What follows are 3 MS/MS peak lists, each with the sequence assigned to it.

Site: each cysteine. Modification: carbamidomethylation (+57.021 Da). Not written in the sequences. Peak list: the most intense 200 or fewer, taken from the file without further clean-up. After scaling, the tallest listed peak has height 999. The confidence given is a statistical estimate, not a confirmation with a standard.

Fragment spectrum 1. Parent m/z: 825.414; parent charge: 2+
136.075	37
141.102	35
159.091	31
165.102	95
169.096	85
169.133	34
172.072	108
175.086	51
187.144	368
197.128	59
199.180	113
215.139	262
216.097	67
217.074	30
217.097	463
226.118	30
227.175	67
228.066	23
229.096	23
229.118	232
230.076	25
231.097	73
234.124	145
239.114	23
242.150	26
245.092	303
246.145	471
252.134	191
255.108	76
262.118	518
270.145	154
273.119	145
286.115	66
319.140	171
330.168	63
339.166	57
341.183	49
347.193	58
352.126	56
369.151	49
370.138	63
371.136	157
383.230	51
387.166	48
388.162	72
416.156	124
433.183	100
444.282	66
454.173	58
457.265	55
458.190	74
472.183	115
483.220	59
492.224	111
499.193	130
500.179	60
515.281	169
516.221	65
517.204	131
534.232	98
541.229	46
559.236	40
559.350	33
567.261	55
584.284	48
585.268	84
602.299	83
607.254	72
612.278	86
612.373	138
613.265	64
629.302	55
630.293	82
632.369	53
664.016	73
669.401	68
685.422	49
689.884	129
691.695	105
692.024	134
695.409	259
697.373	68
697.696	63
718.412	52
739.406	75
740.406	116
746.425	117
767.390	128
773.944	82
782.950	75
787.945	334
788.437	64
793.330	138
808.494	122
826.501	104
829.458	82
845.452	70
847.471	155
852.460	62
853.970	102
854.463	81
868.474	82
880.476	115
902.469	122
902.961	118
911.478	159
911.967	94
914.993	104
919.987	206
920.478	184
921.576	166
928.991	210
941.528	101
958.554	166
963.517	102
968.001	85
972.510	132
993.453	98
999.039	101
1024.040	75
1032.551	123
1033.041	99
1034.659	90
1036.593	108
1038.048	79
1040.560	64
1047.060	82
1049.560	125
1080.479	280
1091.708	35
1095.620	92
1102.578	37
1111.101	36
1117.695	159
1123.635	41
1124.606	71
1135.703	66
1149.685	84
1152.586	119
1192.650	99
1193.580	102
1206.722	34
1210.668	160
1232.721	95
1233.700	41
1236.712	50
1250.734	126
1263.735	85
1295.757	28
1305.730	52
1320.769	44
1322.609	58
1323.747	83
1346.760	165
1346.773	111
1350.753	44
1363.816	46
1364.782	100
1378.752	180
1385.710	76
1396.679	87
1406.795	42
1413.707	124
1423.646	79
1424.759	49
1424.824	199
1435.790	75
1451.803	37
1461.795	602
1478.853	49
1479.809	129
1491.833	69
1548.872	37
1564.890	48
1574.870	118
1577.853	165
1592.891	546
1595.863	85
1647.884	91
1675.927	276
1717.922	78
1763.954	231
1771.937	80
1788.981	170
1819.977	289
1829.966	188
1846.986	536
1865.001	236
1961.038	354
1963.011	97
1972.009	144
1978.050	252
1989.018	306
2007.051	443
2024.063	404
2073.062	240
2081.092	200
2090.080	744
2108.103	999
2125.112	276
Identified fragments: immonium W (159.091); a2 (199.180); b2 (227.175); b4 (457.265); y4 (492.224); y5 (607.254); y6 (793.330); y8 (993.453); y9 (1080.479); y11 (1322.609); y12 (1423.646)
Interpretation: LLTEISSLWDGCQK [good]
PTMs: only the fixed ones
Theoretical neutral mass: 1648.8131 Da
Bond coverage: 8 of 13
Protein: Midasin (Mdn1, A2ANY6)
Species: Mus musculus

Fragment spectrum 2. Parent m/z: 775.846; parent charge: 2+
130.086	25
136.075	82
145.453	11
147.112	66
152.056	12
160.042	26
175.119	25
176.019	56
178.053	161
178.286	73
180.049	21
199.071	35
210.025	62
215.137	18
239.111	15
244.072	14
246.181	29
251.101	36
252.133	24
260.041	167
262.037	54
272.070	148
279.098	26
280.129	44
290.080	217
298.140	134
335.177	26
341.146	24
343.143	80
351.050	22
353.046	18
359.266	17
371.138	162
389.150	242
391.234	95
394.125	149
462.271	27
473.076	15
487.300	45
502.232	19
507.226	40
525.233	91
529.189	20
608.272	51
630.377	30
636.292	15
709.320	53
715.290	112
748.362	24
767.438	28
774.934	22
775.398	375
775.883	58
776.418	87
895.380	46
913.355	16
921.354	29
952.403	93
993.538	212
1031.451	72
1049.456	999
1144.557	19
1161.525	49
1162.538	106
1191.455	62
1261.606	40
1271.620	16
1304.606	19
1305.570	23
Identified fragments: y1-NH3 (130.086); y1 (147.112); b2-H2O (272.070); b2 (290.080); y3 (335.177); PGGE internal (341.146); b3-H2O (371.138); b3 (389.150); b4 (502.232); y5 (507.226); y11++ (525.233); y6 (608.272); y7 (709.320); y9 (895.380); y10 (952.403); y11-H2O (1031.451); y11 (1049.456); y12 (1162.538); y13 (1261.606)
Interpretation: ECVLPGGETTGDMGK [firm]
PTMs: only the fixed ones
Theoretical neutral mass: 1549.6752 Da
Bond coverage: 10 of 14
Protein: DNA mismatch repair protein Msh2 (Msh2, P43247)
Species: Mus musculus

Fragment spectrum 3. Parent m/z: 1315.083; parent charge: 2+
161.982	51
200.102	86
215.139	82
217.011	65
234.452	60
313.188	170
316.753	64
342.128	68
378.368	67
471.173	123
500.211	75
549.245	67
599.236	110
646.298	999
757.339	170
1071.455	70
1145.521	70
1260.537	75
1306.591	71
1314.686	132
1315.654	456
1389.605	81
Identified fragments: b2 (200.102); b3 (313.188); EPD internal (342.128); EPDE internal (471.173); y4 (549.245); y5 (646.298); y6-NH3 (757.339); y9 (1145.521); y10 (1260.537); precursor-NH3++ (1306.591); y11 (1389.605)
Interpretation: QAISEPDEEQLEDEELQPCQNK [good]
PTMs: only the fixed ones
Theoretical neutral mass: 2628.1497 Da
Bond coverage: 7 of 21
Protein: Inner centromere protein (Incenp, Q9WU62)
Species: Mus musculus

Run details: This one is from Mus musculus. Mouse spermatogonial stem cells were differentiated in vitro for 48 h by co-culture with testicular somatic cells, and lysates were used for pull-down with biotinylated histone H3 peptides. Unmodified H3, H3K9me2 and H3S10ph peptide baits (three replicates each) were compared to identify modification-specific binding proteins. enzyme=trypsin. Measurements were performed with Orbitrap Fusion Lumos as the instrument. Fragments with a clear isotope pattern were recalculated as singly charged ions.